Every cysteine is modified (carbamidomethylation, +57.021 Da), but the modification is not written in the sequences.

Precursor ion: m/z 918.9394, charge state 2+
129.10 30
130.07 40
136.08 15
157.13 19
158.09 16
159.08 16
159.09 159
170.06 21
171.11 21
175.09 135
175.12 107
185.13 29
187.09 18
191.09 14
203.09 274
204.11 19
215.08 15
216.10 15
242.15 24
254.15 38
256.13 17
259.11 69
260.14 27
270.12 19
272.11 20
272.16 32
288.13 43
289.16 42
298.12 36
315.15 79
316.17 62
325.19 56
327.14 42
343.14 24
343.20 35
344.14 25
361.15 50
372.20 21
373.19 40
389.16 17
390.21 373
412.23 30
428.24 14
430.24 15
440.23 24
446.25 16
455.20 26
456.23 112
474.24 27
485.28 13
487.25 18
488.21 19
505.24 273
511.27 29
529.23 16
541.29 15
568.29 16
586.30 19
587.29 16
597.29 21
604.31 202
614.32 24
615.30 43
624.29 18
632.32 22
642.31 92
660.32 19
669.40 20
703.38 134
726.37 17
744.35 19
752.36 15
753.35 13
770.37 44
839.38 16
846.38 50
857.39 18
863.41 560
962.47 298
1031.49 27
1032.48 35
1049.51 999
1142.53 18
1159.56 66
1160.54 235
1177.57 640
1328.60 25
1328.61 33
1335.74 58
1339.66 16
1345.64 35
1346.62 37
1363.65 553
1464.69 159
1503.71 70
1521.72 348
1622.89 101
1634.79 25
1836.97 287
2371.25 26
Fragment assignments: internal AL-CO = 157.13, y1-NH3 = 158.09, internal GT = 159.08, imm. W = 159.09, internal LG = 171.11, a2 = 175.09, y1 = 175.12, internal AL = 185.13, b2 = 203.09, internal QS = 216.10, internal ALG = 242.15, internal LGT-H2O = 254.15, internal TW-CO = 260.14, internal TW-H2O = 270.12, internal LGT = 272.16, internal TW = 288.13, y2 = 289.16, internal WQ = 315.15, b3 = 316.17, internal ALGT = 343.20, y3-H2O = 372.20, b4 = 373.19, y3 = 390.21, b5-H2O = 456.23, y4-NH3 = 488.21, y4 = 505.24, y5-H2O = 586.30, y5-NH3 = 587.29, y5 = 604.31, a6 = 632.32, b6-H2O = 642.31, b6 = 660.32, y6 = 703.38, y13-H2O++ = 752.36, b7-H2O = 770.37, y7-NH3 = 846.38, b8-H2O = 857.39, y7 = 863.41, y8 = 962.47, y9-H2O = 1031.49, y9-NH3 = 1032.48, y9 = 1049.51, y10-H2O = 1159.56, y10-NH3 = 1160.54, y10 = 1177.57, y11-H2O = 1345.64, y11-NH3 = 1346.62, y11 = 1363.65, y12 = 1464.69, y13-H2O = 1503.71, y13 = 1521.72, y14 = 1634.79
Leading candidate: MALGTWQSVCVVDTNR (confidence 99%)
Modifications: only the fixed ones | Theoretical neutral mass: 1835.8658 Da | Explained intensity: 81% | Bonds covered: 14 of 15 | Protein match: YjbQ family protein (SRIMR7_04425, A0ABY3YVK5) | Position in protein: 112-127 | Stretches of unproven order: M1-A2

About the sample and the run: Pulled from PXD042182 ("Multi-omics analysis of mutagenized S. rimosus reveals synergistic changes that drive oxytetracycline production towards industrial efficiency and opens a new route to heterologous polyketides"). In terms of species, the sample is from Streptomyces rimosus subsp. rimosus. Experimental condition: material: cells. Protease for the digest: trypsin. The peptides were measured on Q Exactive HF. The software merged each recognised isotope cluster into one peak at charge 1.